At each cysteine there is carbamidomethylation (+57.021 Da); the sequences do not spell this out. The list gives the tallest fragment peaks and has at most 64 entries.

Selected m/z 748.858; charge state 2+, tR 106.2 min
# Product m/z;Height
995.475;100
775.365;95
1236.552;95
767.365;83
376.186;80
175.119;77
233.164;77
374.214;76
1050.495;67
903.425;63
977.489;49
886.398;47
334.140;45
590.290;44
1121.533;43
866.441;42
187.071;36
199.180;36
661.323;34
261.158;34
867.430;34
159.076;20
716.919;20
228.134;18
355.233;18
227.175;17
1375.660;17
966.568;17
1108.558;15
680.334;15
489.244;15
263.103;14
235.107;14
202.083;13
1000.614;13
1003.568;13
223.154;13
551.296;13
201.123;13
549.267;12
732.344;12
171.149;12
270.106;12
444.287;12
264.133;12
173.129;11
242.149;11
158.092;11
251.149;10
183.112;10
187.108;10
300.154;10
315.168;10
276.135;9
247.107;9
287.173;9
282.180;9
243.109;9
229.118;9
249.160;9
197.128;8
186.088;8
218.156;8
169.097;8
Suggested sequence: IFDAFQNATDAQR, probability 99%
Chemical formula: C65H97N19O22
Calculated mass: 1495.7056 Da
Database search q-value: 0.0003
Residues whose order the peaks leave open: I1-F2, A11-Q12
What each peak is: 158.092 -> y1-NH3, 159.076 -> int(DA-CO), 175.119 -> y1, 186.088 -> int(NA), 187.071 -> int(DA), 233.164 -> a2, 235.107 -> int(FD-CO), 243.109 -> int(QN), 261.158 -> b2, 263.103 -> int(FD), 276.135 -> int(FQ), 334.140 -> int(FDA), 374.214 -> y3, 376.186 -> b3, 489.244 -> y4, 590.290 -> y5, 661.323 -> y6, 775.365 -> y7, 886.398 -> y8-NH3, 903.425 -> y8, 1050.495 -> y9, 1121.533 -> y10, 1236.552 -> y11

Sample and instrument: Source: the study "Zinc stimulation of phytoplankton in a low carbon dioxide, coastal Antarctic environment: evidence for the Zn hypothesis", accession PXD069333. The proteins were cleaved with trypsin. The data come from Orbitrap Fusion.